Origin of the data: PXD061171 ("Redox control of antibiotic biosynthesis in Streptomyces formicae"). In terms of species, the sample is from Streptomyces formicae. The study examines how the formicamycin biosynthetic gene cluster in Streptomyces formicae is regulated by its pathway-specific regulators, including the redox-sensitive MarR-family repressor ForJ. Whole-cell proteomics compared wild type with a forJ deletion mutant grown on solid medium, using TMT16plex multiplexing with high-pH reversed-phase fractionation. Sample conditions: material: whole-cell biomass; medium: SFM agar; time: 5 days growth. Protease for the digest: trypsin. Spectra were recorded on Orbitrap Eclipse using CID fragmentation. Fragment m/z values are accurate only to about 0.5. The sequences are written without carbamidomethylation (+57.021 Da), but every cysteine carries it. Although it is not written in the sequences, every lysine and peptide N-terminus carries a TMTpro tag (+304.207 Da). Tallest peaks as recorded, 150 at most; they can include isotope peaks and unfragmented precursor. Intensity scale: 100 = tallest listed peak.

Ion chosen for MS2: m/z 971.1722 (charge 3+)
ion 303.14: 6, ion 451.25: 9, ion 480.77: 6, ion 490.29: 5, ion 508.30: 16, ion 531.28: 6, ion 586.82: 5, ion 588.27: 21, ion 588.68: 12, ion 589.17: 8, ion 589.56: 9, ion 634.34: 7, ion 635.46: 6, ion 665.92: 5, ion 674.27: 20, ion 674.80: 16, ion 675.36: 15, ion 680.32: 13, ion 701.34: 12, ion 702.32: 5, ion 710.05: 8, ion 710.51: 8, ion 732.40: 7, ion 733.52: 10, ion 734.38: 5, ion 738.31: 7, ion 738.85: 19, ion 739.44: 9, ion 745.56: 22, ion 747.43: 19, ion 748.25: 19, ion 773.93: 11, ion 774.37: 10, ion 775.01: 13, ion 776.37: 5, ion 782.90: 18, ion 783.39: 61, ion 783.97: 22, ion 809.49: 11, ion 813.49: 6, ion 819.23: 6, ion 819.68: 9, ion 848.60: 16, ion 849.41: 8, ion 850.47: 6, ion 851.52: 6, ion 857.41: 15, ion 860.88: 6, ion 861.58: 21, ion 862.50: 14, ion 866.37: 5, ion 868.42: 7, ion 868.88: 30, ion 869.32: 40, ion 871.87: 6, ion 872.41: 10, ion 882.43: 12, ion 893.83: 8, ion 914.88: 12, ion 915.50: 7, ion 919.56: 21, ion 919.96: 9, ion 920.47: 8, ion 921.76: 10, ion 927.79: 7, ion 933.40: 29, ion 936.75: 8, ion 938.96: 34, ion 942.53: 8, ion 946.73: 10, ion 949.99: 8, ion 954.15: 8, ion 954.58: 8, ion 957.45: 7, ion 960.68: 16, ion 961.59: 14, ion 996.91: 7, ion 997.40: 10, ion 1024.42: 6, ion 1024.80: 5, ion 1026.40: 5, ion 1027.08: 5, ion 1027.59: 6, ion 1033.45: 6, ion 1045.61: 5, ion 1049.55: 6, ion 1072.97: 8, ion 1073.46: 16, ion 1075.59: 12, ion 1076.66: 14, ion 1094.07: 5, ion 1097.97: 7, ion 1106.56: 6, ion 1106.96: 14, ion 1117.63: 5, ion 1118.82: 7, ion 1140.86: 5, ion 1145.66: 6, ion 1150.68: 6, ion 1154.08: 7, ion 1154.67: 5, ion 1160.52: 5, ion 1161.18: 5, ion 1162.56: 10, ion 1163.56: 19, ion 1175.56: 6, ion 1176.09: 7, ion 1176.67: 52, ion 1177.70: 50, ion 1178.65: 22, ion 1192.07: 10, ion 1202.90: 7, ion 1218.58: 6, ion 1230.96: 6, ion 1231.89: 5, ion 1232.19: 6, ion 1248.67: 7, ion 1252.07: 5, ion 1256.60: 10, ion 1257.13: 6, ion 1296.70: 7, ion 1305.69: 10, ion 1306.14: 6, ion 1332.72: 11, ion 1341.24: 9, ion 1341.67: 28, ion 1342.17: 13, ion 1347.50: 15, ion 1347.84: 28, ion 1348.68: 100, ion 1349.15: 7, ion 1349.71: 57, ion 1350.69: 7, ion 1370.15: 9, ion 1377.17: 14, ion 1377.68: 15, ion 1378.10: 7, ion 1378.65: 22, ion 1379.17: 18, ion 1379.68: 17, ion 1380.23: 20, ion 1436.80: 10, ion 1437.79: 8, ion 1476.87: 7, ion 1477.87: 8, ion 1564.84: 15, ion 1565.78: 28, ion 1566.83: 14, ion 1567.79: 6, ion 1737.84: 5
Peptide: VTEVQVDTPYGAPSDSLFLGEVAGR
Confidence: firm
Modifications: only the fixed ones | Mass error: +0.4 ppm | Matched intensity: 26% | Backbone bonds with an ion: 15 of 24 | Protein: Purine nucleoside phosphorylase (KY5_3389, A0A291QA84) | Location: 27-51 | Protein's organism: Streptomyces formicae
Fragment matches: [(303.14, "y3"), (531.28, "y5"), (588.27, "y6"), (634.34, "b3"), (674.27, "y13^2"), (701.34, "y7"), (702.32, "y7 isotope"), (710.05, "y14^2"), (733.52, "b4"), (734.38, "b4 isotope"), (738.85, "y15^2"), (773.93, "b12-H2O^2"), (783.39, "b12^2"), (848.60, "y8"), (849.41, "y8 isotope"), (861.58, "b5"), (862.50, "b5 isotope"), (868.88, "y17^2"), (960.68, "b6"), (1075.59, "b7"), (1145.66, "y11-H2O"), (1162.56, "b19^2"), (1163.56, "y11"), (1176.67, "b8"), (1256.60, "b9-NH3"), (1347.84, "y13"), (1436.80, "b10"), (1437.79, "b10 isotope"), (1476.87, "b11-NH3"), (1477.87, "b11-NH3 isotope"), (1564.84, "b12")]